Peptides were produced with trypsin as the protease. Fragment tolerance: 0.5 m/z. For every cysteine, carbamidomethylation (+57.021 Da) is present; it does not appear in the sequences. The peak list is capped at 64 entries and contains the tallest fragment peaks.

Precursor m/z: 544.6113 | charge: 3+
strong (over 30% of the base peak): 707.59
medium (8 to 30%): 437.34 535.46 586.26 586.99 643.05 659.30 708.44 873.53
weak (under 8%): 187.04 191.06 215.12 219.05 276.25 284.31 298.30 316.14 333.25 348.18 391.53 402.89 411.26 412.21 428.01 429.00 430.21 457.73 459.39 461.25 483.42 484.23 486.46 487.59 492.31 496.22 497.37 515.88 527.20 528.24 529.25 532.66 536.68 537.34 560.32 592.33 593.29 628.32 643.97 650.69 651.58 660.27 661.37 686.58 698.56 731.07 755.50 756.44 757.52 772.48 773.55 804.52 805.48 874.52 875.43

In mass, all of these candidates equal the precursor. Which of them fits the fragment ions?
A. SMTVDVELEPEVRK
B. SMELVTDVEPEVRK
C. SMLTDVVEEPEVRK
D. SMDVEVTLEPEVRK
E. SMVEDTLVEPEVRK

The answer is B.

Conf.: firm, 99%
Assignments: 191.06 = a2, 219.05 = b2, 348.18 = b3, 461.25 = b4, 586.26 = y10++, 643.05 = y11++, 707.59 = y12++